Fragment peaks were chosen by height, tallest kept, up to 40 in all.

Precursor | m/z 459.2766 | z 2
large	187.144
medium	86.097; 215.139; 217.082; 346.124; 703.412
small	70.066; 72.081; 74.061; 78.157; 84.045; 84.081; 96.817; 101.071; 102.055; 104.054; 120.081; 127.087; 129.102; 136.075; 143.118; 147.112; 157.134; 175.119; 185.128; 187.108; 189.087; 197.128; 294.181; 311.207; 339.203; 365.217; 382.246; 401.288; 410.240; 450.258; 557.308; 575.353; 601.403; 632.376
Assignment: TLAGPLAFK
Confidence: confident
Modified residues: none; Formula: C44H72N10O11; Theoretical neutral mass: 916.5382 Da; Precursor error: +0.5 ppm; Matched intensity: 68%; Observed mass: 916.539 Da; Termini: one end was not made by the enzyme; Order not fixed by the main ion series: T1-L2, P5-L6
Assigned peaks: 187.144 -> a2; 703.412 -> y7; 86.097 -> Imm-L/I; 215.139 -> b2; 632.376 -> y6; 70.066 -> Imm-P; 74.061 -> a1; 365.217 -> y3; 294.181 -> y2; 129.102 -> y1-H2O; 575.353 -> y5; 120.081 -> Imm-F; 339.203 -> internal LAGP; 147.112 -> y1; 84.081 -> Imm-K-NH3; 197.128 -> b2-H2O; 185.128 -> internal LA; 157.134 -> internal LA-CO

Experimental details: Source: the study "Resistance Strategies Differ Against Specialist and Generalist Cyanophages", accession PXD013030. Recorded for this sample: organism: Synechococcus; treatment: uninfected. Proteins were proteolysed with trypsin. Fragment spectra were generated by HCD and measured on Q Exactive.